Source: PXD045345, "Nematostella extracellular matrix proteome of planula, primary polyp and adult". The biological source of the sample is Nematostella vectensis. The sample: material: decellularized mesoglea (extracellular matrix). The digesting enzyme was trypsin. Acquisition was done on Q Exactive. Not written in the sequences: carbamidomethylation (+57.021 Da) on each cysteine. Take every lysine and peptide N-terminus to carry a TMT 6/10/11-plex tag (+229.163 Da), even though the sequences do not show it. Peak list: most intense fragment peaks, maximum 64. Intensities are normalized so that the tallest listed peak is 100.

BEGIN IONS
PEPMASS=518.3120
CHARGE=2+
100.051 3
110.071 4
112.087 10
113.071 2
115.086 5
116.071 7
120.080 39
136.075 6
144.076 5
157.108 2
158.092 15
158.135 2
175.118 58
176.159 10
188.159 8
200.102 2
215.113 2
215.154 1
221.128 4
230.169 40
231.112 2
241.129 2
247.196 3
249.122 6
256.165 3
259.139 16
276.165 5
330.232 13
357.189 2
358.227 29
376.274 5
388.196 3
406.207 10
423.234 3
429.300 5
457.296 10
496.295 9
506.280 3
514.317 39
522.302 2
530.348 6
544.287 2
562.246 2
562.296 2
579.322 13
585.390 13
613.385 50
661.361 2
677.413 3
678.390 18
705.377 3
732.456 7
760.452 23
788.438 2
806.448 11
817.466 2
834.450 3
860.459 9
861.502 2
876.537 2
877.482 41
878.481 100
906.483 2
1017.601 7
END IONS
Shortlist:
1. QVGVFTR - 0.99
Modifications: only the fixed ones; Theoretical neutral mass: 1034.6076 Da; Precursor mass error: +1.8 ppm; Bond coverage: 6 of 6; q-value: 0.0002; Protein match: LITAF domain-containing protein (NEMVEDRAFT_v1g99547, A7S062); Taxon: Nematostella vectensis; Observed mass: 1034.609 Da; Stretches of unproven order: none
Labelled peaks: 175.12 is y1, 276.17 is y2, 423.23 is y3, 522.30 is y4, 579.32 is y5, 678.39 is y6, 358.23 is b1, 457.30 is b2, 514.32 is b3, 613.39 is b4, 760.45 is b5, 861.50 is b6, 157.11 is y1-H2O, 158.09 is y1-NH3, 259.14 is y2-NH3, 406.21 is y3-NH3, 562.30 is y5-NH3, 661.36 is y6-NH3, 330.23 is a1, 429.30 is a2, 585.39 is a4, 732.46 is a5, 221.13 is int FT-CO, 231.11 is int FT-H2O, 249.12 is int FT, 256.17 is int VGV, 112.09 is Imm-R-NH3, 120.08 is Imm-F, 230.17 is tag ion